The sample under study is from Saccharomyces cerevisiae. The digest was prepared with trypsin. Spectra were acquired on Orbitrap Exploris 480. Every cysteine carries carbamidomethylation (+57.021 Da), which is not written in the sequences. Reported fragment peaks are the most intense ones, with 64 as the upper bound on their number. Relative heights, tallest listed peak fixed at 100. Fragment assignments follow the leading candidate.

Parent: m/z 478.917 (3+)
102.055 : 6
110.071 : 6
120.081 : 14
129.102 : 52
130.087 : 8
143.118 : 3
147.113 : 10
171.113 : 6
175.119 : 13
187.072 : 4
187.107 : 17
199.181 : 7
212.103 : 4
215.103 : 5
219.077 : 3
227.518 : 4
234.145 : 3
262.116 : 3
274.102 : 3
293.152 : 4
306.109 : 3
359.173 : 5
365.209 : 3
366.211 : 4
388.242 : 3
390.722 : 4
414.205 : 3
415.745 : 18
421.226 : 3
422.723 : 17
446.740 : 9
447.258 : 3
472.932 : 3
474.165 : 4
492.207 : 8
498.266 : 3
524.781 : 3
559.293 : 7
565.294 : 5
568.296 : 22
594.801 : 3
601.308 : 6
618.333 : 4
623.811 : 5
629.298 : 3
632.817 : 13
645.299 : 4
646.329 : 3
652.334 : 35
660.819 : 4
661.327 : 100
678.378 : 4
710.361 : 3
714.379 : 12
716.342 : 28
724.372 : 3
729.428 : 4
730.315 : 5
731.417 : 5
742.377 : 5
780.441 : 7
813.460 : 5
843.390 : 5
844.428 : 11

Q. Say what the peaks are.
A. [(175.119, "y1 +R"), (388.242, "y3 +GR"), (618.333, "y5 +TE"), (731.417, "y6 +I"), (366.211, "y6++"), (415.745, "y7++ +V"), (524.781, "y8++ +W(+31.99)"), (568.296, "y9++ +S"), (632.817, "y10++ +E"), (661.327, "y11++ +G"), (171.113, "b2 +IG"), (601.308, "y5-NH3"), (813.460, "y7-NH3"), (559.293, "y9-H2O++"), (623.811, "y10-H2O++"), (143.118, "a2"), (187.072, "internal GE"), (274.102, "internal GES"), (306.109, "internal SW(+31.99)"), (102.055, "imm E")]

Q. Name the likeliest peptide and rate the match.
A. IGESW(+31.99)VITEGRR (0.90)

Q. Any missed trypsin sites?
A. The enzyme failed to cut after R11, giving a count of 1.